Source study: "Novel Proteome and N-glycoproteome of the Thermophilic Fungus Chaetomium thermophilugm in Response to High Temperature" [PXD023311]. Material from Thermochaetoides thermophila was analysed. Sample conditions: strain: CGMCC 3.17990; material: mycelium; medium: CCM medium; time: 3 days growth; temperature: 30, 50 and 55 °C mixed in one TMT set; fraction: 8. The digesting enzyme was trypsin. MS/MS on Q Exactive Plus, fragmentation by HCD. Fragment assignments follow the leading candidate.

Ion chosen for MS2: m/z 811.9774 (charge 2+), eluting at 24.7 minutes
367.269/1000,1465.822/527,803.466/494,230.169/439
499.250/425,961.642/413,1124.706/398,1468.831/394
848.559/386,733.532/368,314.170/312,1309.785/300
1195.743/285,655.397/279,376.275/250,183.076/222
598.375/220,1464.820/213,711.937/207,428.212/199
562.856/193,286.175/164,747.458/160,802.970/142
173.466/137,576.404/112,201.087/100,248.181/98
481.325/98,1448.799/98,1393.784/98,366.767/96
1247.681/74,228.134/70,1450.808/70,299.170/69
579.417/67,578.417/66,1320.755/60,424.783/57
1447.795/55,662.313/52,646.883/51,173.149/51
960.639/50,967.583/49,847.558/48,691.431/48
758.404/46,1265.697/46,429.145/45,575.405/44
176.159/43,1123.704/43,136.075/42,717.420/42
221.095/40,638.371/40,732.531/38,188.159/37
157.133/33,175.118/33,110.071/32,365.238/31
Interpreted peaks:
136.08,Imm-Y
183.08,b2-H2O
201.09,b2
228.13,internal LN
230.17,tag ion
286.18,a3
299.17,internal ALN
314.17,b3
376.28,y1
428.21,b4
499.25,b5
562.86,y5++
598.38,y6++
646.88,y7-NH3++
655.40,y7++
662.31,b6
711.94,y8++
733.53,y2
747.46,y9++
802.97,parent-H2O++
803.47,parent-NH3++
848.56,y3
961.64,y4
1124.71,y5
1195.74,y6
1247.68,b9
1309.79,y7
Best match: (ac)-SALNAYIDK(tmt)K(tmt)
Confidence: high, 99%
Modifications: acetylation on the N-terminus, a TMT 6/10/11-plex tag on K9 and a TMT 6/10/11-plex tag on K10; Elemental formula: C68[13C]8H125N15[15N]2O21; Calculated mass: 1621.9445 Da; Precursor mass error: -2.6 ppm; Backbone bonds with an ion: 9 of 9; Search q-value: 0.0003; Protein's organism: Chaetomium thermophilum